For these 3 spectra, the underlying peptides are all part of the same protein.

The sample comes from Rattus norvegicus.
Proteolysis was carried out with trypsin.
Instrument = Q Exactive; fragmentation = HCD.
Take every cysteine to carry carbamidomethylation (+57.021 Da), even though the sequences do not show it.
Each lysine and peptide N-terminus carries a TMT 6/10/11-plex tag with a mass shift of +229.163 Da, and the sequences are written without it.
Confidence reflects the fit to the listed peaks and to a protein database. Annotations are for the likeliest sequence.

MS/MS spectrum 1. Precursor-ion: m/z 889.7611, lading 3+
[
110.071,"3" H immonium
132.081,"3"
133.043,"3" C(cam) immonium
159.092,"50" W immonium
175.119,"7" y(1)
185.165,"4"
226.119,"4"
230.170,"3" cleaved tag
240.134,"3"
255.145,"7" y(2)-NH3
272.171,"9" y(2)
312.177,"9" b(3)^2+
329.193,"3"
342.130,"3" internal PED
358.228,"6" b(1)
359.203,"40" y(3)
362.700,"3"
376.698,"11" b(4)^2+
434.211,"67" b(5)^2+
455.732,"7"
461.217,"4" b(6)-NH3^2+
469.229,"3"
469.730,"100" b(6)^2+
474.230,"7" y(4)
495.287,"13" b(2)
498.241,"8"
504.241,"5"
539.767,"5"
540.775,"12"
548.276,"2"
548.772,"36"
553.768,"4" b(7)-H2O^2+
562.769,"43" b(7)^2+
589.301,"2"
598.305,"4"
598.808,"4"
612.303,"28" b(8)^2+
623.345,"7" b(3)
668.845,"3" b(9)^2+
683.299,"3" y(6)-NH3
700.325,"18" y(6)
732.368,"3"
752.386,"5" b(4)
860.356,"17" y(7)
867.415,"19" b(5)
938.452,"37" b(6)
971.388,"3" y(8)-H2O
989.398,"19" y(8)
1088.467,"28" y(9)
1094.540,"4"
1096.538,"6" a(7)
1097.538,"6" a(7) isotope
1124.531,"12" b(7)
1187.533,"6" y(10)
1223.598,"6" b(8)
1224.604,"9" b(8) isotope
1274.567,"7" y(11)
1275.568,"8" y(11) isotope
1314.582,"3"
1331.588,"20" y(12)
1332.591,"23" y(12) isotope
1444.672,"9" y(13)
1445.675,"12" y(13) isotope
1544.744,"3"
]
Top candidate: QHQEDAWVIGSVVECPEDSPR
Probability correct: 0.99

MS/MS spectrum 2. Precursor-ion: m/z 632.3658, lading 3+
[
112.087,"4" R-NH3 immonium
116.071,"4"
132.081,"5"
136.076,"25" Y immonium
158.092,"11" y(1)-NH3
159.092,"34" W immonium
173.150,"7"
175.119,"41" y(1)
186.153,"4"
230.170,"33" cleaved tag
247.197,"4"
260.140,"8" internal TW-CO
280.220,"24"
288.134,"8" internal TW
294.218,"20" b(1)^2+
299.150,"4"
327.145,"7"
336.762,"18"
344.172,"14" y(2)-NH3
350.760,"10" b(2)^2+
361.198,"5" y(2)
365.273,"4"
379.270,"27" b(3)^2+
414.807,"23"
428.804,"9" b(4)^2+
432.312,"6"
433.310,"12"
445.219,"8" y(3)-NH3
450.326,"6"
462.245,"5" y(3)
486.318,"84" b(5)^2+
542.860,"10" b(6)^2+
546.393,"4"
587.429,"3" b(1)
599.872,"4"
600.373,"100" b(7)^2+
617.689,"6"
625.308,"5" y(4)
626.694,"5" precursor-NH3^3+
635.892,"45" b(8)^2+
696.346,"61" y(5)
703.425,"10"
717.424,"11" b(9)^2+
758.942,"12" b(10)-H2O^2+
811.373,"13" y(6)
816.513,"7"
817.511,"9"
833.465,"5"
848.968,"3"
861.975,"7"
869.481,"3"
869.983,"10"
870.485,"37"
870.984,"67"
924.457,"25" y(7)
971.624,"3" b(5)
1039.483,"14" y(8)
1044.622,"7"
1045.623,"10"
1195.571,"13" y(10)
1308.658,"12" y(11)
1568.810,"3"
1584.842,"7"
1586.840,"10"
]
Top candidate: KLGVDLDAYTWR
Probability correct: 0.99

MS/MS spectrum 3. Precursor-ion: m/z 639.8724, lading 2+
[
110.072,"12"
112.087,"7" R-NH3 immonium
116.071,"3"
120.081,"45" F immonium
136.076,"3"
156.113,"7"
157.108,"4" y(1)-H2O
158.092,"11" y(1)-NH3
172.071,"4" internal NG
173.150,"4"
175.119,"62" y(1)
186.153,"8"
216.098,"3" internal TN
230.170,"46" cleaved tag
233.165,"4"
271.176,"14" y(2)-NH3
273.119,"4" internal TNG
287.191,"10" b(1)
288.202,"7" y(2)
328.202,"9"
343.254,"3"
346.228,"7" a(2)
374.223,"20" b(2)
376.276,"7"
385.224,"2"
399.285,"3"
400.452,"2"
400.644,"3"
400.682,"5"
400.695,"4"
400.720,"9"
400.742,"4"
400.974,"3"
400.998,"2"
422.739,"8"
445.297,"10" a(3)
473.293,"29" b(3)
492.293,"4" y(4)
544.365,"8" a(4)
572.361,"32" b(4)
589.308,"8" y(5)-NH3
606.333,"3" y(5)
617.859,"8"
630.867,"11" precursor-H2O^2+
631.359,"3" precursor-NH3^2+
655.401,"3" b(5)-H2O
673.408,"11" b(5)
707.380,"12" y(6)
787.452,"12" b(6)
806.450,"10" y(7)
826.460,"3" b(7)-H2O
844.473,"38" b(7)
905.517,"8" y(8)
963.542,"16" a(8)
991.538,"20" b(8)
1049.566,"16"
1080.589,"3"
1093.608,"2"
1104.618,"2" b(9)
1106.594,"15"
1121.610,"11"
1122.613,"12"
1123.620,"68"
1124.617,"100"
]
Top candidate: GSVVTNGFLR
Probability correct: 0.99

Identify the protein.
Trifunctional purine biosynthetic protein adenosine-3 (Gart, A6JLG8).

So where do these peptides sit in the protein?
KLGVDLDAYTWR (697-708), QHQEDAWVIGSVVECPEDSPR (755-775), GSVVTNGFLR (789-798).

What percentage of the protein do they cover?
4%, that is 43 of 1010 residues.